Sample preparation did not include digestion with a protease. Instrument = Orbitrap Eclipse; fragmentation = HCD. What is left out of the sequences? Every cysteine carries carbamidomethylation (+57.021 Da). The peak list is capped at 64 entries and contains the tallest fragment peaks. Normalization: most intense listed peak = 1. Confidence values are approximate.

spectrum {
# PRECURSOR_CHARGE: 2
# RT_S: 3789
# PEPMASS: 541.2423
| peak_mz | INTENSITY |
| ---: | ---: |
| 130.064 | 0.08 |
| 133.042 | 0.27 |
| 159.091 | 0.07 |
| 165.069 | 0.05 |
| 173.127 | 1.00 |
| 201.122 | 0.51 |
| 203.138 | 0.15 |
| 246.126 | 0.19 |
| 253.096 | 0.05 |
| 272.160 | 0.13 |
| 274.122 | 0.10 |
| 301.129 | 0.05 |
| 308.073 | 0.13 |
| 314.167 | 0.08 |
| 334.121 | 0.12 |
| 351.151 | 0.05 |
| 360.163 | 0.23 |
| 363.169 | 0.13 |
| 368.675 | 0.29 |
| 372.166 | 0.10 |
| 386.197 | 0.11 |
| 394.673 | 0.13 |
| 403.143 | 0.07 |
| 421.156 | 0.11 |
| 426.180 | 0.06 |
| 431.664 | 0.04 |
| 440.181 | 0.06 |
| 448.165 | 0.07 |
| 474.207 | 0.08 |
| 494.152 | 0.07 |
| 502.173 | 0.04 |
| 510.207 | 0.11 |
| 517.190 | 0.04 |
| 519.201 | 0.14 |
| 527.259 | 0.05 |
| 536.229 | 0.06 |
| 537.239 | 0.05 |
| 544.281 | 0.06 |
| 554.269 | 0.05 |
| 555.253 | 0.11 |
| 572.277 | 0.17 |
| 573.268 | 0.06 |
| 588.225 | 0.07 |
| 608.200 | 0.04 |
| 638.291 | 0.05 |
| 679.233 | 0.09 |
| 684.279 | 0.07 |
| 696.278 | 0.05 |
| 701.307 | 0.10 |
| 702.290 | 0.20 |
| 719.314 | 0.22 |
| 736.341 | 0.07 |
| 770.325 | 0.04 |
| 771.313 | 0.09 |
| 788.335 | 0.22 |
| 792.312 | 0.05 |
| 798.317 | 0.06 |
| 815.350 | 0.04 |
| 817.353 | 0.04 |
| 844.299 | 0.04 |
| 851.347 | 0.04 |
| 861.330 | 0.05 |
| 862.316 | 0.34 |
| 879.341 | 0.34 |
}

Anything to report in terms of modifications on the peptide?
Yes, this peptide has oxidation on M6.

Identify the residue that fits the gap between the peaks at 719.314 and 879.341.
With a residue mass of 160.031, cysteine (C) with carbamidomethylation matches the gap of 160.027.

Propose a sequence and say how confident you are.
SLANWM(+15.99)CLA, near certain

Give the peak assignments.
  133.04 Imm-C(cam)
  159.09 Imm-W
  173.13 a2
  201.12 b2
  203.14 y2
  246.13 int CL-CO
  272.16 b3
  274.12 int CL
  301.13 int NW
  308.07 int M(+15.99)C
  334.12 int WM(+15.99)
  363.17 y3
  372.17 int ANW
  386.20 b4
  421.16 int M(+15.99)CL
  448.17 int NWM(+15.99)
  494.15 int WM(+15.99)C
  510.21 y4
  519.20 int ANWM(+15.99)
  544.28 a5
  554.27 b5-H2O
  555.25 b5-NH3
  572.28 b5
  696.28 y5
  701.31 b6-H2O
  702.29 b6-NH3
  719.31 b6
  815.35 b7-CH4SO
  851.35 a7
  861.33 b7-H2O
  862.32 b7-NH3
  879.34 b7

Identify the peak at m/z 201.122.
Peak at m/z 201.122, assigned b2: the first 2 residues (SL), charge 1+.

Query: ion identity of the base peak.
The peak at m/z 173.127 is a2: the first 2 residues (SL), charge 1+, minus CO.

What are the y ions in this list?
y2, y3, y4 and y5.

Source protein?
Lysozyme C (LYZ, P61626), residues 42 to 50.